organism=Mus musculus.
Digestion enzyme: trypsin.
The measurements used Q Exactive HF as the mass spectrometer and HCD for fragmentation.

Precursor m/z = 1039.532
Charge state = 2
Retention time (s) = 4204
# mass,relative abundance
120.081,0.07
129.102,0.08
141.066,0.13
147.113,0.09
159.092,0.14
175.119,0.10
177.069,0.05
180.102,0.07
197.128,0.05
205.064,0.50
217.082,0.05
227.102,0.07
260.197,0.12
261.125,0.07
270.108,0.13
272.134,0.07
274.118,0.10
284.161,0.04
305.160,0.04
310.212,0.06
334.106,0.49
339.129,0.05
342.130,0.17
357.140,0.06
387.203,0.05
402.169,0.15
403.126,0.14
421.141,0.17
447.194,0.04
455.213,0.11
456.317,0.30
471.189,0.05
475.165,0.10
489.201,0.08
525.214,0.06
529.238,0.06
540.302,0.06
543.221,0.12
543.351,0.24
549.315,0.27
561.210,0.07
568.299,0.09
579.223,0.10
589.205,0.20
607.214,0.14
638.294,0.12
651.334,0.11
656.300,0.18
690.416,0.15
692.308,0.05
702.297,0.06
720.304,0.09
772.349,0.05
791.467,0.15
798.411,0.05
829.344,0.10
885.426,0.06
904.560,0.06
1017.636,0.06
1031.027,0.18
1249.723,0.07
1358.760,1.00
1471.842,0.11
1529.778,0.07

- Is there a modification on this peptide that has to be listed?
  Yes, it has oxidation on M1.

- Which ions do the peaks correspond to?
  {"y(1) +K": 147.113, "y(2) +L": 260.197, "y(4) +PV": 456.317, "y(5) +S": 543.351, "y(6) +F": 690.416, "y(7) +T": 791.467, "y(9) +LL": 1017.636, "y(12) +PED": 1358.760, "y(13) +I": 1471.842, "b(2) +M(+15.99)G": 205.064, "b(3) +E": 334.106, "b(4) +S": 421.141, "b(5) +W": 607.214, "b(6) +I": 720.304, "y(1)-H2O": 129.102, "b(2)-CH4SO": 141.066, "b(3)-CH4SO": 270.108, "b(4)-CH4SO": 357.140, "b(4)-H2O": 403.126, "b(5)-CH4SO": 543.221, "b(5)-H2O": 589.205, "b(6)-H2O": 702.297, "a(2)": 177.069, "a(5)": 579.223, "a(6)": 692.308, "int PV": 197.128, "int ES": 217.082, "int PE": 227.102, "int SW": 274.118, "int SPV": 284.161, "int PVL": 310.212, "int PED": 342.130, "int SWI": 387.203, "int IPED": 455.213, "int PEDLL": 568.299, "imm(F)": 120.081, "imm(W)": 159.092}

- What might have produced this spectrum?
  1. M(+15.99)GESWIPEDLLTFSPVLK (secure, 99%)

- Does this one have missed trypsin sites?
  Zero missed sites.